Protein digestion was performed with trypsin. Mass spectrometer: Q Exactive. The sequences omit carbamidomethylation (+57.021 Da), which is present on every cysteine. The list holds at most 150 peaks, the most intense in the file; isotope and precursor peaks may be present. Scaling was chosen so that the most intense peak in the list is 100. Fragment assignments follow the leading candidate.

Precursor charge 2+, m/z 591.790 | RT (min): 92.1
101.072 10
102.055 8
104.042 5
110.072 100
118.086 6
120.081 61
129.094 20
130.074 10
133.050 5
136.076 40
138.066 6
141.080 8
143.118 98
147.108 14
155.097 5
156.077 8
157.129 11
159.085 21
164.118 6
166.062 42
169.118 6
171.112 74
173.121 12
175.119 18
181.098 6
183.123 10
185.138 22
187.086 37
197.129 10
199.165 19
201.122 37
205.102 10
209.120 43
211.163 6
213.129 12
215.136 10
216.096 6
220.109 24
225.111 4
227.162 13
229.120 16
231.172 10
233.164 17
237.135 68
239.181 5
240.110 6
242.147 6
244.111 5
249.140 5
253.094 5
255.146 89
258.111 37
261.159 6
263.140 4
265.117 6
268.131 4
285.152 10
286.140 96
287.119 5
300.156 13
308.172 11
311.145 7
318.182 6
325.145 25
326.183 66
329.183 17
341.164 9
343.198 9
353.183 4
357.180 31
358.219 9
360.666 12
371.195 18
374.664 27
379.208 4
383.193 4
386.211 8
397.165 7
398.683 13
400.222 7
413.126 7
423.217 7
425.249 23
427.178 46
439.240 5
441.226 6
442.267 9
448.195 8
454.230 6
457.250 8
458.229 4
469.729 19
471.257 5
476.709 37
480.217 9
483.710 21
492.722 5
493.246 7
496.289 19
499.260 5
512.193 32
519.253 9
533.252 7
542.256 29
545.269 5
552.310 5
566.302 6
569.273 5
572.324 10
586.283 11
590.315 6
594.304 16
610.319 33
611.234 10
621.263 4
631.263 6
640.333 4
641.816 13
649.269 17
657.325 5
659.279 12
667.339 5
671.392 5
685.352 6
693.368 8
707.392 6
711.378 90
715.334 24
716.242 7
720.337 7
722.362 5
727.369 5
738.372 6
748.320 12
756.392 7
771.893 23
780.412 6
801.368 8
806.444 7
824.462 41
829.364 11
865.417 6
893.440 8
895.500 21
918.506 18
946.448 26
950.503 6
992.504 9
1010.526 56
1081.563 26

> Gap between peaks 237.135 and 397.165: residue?
Delta = 160.030; match: cysteine (C) with carbamidomethylation (residue mass 160.031).

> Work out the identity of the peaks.
118.086	y1
231.172	y2
572.324	y5
671.392	y6
946.448	y8
542.256	y9 2+
237.135	b2
397.165	b3
512.193	b4
748.320	b6
374.664	b6 2+
448.195	b7 2+
476.709	b8 2+
533.252	b9 2+
110.072	imm(H)
120.081	imm(F)

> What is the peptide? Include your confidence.
VHCDVHFGLV
Estimated probability: 0.99
Also possible: none in contention